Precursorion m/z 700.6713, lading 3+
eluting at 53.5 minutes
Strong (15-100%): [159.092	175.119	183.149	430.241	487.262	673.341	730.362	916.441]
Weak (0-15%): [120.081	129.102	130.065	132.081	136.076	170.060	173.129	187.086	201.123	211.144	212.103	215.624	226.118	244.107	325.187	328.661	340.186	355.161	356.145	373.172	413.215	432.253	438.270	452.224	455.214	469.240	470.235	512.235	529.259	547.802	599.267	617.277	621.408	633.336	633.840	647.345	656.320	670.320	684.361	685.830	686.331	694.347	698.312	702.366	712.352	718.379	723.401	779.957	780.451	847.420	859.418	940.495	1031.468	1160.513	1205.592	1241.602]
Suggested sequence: DKEE(+14.02)TLPLEDGWWGPGTR
Confidence in the match: probable, 85%
Elemental formula: C94H138N24O31 | Error: -1.9 ppm | Explained intensity: 75% | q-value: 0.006 | Protein match: Epoxide hydrolase 1 (EPHX1, P07099) | Position in protein: 22-39 | Precursor neutral mass: 2098.992 Da
Marked peaks: [(487.26, "y5"), (673.34, "y6"), (159.09, "imm. W"), (430.24, "y4"), (183.15, "internal LP-CO"), (730.36, "b6"), (916.44, "y8"), (175.12, "y1"), (211.14, "internal LP"), (455.21, "internal PLED"), (340.19, "internal PLE"), (212.10, "internal GPG"), (859.42, "y7"), (712.35, "b6-H2O"), (1031.47, "y9"), (328.66, "y6-NH3++"), (1160.51, "y10"), (470.24, "y5-NH3"), (215.62, "y4++"), (698.31, "internal PLEDGW"), (413.22, "y4-NH3"), (940.50, "b8"), (599.27, "b5-H2O"), (512.24, "internal PLEDG"), (373.17, "b3"), (686.33, "y12++ 13C"), (356.15, "b3-NH3"), (226.12, "b2-H2O"), (244.11, "internal GW"), (685.83, "y12++"), (656.32, "y6-NH3"), (617.28, "b5"), (702.37, "a6"), (355.16, "b3-H2O")]

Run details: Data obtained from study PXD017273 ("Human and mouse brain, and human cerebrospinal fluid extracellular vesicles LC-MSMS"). Organisms in this study: Homo sapiens and Mus musculus. Recorded for this sample: material: cerebrospinal fluid extracellular vesicles; extract: phosphatidylserine affinity capture (MagCapture), in-gel digestion. The protein sample was treated with trypsin for digestion. The measurements used Q Exactive HF as the mass spectrometer and HCD for fragmentation.